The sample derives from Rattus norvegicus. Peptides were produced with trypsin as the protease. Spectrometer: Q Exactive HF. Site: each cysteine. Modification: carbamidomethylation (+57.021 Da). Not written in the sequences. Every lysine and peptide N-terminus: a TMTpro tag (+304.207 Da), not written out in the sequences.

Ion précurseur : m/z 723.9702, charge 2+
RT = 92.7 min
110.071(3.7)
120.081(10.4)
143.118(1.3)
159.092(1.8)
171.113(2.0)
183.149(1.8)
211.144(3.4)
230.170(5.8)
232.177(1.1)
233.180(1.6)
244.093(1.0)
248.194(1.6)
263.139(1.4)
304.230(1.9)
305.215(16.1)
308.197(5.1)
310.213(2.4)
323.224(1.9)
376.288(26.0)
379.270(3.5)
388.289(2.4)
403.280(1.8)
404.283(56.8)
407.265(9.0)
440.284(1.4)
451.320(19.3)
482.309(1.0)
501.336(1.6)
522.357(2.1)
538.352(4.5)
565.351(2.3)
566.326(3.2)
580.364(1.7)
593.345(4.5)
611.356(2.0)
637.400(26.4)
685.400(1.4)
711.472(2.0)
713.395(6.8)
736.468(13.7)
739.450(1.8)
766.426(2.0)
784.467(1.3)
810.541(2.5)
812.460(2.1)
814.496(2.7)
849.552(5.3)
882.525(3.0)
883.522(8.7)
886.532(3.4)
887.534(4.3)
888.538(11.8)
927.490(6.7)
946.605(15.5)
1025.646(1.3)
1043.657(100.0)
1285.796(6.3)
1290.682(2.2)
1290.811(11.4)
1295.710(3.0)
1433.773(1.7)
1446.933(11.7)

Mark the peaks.
1043.657 [y6]; 404.283 [b1]; 637.400 [y2]; 376.288 [a1]; 451.320 [y1]; 305.215 [cleaved tag]; 946.605 [y5]; 736.468 [y3]; 1446.933 [p]; 407.265 [internal-PPLV]; 849.552 [y4]; 308.197 [internal-PPL]; 593.345 [internal-PPLVW]; 211.144 [internal-PL]; 810.541 [b5]; 310.213 [internal-PLV]; 711.472 [b4]; 183.149 [internal-PL-CO]; 159.092 [immonium W]; 501.336 [b2]

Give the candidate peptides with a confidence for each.
VPPLVWK
ID confidence: 99%
Could also be: n/a
Probable co-eluting peptide: GFGFVDFNSEEDAK [z=3] - 522.357 [y2]; 566.326 [b3]; 713.395 [b4]; 766.426 [y4]; 812.460 [b5]; 927.490 [b6]